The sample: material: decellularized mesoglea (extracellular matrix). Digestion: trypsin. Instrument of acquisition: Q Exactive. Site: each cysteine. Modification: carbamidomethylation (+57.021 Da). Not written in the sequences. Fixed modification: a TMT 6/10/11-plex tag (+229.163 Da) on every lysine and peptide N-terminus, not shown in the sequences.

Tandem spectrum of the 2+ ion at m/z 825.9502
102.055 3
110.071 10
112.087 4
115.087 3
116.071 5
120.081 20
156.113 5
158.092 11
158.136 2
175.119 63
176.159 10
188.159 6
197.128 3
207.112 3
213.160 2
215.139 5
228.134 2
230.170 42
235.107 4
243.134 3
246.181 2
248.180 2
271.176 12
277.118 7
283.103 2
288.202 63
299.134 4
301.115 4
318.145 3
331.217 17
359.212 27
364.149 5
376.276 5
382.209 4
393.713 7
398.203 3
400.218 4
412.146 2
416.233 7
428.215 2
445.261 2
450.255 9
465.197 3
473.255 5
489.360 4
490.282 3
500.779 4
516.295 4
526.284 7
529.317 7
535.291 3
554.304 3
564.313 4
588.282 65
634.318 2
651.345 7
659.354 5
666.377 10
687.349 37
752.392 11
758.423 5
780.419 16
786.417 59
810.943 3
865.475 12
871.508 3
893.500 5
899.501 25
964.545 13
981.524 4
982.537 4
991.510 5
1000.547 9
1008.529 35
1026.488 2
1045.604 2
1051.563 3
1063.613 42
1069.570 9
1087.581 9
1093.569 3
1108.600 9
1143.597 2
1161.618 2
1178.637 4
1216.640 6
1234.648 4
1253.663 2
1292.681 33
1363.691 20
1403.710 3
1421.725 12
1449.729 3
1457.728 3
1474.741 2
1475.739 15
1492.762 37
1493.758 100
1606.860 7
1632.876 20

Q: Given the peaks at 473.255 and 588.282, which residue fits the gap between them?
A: Gap: 115.027 | Match: aspartate (D) | Residue mass: 115.027

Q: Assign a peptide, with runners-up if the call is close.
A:
1. EGGDVVITSFELR, almost certain

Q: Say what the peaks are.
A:
  175.12 y1
  288.20 y2
  564.31 y4
  651.35 y5
  752.39 y6
  865.48 y7
  964.55 y8
  1063.61 y9
  1178.64 y10
  1292.68 y12
  359.21 b1
  416.23 b2
  473.26 b3
  588.28 b4
  687.35 b5
  786.42 b6
  899.50 b7
  1000.55 b8
  1087.58 b9
  1234.65 b10
  1363.69 b11
  158.09 y1-NH3
  271.18 y2-NH3
  400.22 y3-NH3
  634.32 y5-NH3
  1045.60 y9-H2O
  1161.62 y10-NH3
  982.54 b8-H2O
  1069.57 b9-H2O
  1216.64 b10-H2O
  331.22 a1
  445.26 a3
  659.35 a5
  758.42 a6
  871.51 a7
  197.13 internal IT-H2O
  207.11 internal SF-CO
  213.16 internal VI
  215.14 internal IT
  235.11 internal SF
  243.13 internal EL
  277.12 internal FE
  364.15 internal SFE
  465.20 internal TSFE
  102.06 E immonium
  112.09 R-NH3 immonium
  120.08 F immonium
  230.17 cleaved tag

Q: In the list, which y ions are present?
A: y1, y2, y4, y5, y6, y7, y8, y9, y10 and y12.

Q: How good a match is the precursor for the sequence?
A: Calc. m/z 825.9486, error +1.9 ppm.

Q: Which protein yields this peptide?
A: Cadherin domain-containing protein (NEMVEDRAFT_v1g207897, A7S788), residues 1440 to 1452.

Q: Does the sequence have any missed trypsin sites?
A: None were missed.